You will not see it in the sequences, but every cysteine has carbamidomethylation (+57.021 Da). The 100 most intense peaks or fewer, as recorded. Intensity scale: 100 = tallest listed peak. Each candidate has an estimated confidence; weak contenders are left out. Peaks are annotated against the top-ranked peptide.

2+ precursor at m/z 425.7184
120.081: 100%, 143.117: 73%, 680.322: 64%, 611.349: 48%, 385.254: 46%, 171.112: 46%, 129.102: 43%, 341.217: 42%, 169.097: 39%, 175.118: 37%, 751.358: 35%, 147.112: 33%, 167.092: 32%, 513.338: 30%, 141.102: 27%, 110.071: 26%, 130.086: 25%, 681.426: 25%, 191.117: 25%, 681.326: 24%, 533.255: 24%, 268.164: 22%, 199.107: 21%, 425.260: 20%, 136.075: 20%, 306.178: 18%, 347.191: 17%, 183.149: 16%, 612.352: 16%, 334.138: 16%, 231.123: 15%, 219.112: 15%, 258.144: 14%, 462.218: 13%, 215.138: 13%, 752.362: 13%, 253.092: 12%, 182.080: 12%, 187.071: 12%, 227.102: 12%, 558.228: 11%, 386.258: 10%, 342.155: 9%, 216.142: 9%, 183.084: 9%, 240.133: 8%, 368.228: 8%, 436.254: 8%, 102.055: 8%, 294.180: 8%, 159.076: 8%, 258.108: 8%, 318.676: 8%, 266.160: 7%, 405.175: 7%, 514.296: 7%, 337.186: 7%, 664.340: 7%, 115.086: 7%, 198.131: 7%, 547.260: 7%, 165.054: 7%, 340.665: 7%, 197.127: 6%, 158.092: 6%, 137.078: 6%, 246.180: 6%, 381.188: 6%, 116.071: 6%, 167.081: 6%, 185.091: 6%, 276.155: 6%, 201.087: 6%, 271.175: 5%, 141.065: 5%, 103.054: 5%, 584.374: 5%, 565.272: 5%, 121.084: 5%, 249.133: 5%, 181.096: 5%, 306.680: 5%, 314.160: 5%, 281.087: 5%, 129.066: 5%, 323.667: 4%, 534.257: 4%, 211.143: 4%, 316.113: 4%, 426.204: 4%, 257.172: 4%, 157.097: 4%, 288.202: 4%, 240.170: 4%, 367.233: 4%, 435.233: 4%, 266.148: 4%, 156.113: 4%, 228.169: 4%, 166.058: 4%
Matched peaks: y1 = 147.11, y2 = 276.16, y3 = 347.19, y4 = 462.22, y5 = 533.26, y6 = 680.32, y6++ = 340.67, y7 = 751.36, b2 = 171.11, y1-H2O = 129.10, y1-NH3 = 130.09, y2-H2O = 258.14, a2 = 143.12, int(ADA) = 258.11, int(DAE) = 316.11, int(FAD) = 334.14, int(AFAD) = 405.18, imm. E = 102.06, imm. F = 120.08, imm. F iso1 = 121.08, y5 iso1 = 534.26, y6 iso1 = 681.33, y7 iso1 = 752.36
What it could be:
1. VAFADAEK (confidence 99%)
Modified residues: none; Elemental formula: C38H59N9O13; Error: -1.2 ppm; Intensity explained: 39%; From protein: Dolichyl-diphosphooligosaccharide--protein glycosyltransferase subunit 1 (Bma-ribo-1, A0A0K0JKY4); Residues: 576-583; Protein's organism: Brugia malayi; Measured neutral mass: 849.422 Da; Residues the ladder does not order: none
Likely interfering peptide: KHDPSVPEPIR, charge 3, m/z 425.57; its peaks: y1 = 175.12, b2 = 266.16, y2 = 288.20, b3 = 381.19, y3 = 385.25, y4 = 514.30, b5 = 565.27, y5 = 611.35, b6 = 664.34

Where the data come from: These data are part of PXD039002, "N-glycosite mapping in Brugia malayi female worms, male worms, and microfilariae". Organism(s): Brugia malayi. Digestion: trypsin. Mass spectrometer: Q Exactive. Fragmentation method: HCD.